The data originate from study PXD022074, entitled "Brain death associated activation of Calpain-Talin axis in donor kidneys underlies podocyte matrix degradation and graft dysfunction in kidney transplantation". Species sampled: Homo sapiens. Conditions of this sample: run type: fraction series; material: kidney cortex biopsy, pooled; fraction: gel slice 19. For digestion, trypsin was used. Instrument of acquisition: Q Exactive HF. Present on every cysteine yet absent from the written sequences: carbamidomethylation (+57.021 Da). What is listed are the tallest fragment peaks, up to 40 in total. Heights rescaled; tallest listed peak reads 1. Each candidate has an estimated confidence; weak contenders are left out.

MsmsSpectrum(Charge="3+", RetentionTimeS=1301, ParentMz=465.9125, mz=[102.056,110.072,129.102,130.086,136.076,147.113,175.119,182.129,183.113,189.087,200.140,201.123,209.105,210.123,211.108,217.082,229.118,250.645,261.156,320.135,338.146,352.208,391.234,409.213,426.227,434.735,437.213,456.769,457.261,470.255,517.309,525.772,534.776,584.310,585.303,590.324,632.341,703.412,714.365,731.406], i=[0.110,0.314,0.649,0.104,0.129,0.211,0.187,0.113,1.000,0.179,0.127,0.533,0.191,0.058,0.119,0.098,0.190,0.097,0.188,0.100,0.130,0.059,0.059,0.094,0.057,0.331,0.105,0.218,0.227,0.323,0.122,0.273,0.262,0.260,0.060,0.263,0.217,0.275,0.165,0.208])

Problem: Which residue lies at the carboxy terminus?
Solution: K, that is, lysine.

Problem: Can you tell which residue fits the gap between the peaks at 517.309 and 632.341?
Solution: A gap of 115.032 fits aspartate (D), residue mass 115.027.

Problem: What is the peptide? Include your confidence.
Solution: EVVEAHVDQKNK [high, 99%]

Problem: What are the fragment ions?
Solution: 102.056 a1; 110.072 Imm-H; 129.102 y1-H2O; 130.086 y1-NH3; 147.113 y1; 201.123 a2; 209.105 int(AH); 211.108 b2-H2O; 229.118 b2; 250.645 y4-NH3++; 261.156 y2; 320.135 int(EAH-H2O); 338.146 int(EAH); 426.227 y7-NH3++; 434.735 y7++; 437.213 int(VEAH); 470.255 y8++; 517.309 y4; 525.772 y9-H2O++; 534.776 y9++; 584.310 y10++; 632.341 y5; 731.406 y6

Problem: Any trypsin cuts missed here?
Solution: Number missed: 1, directly after K10.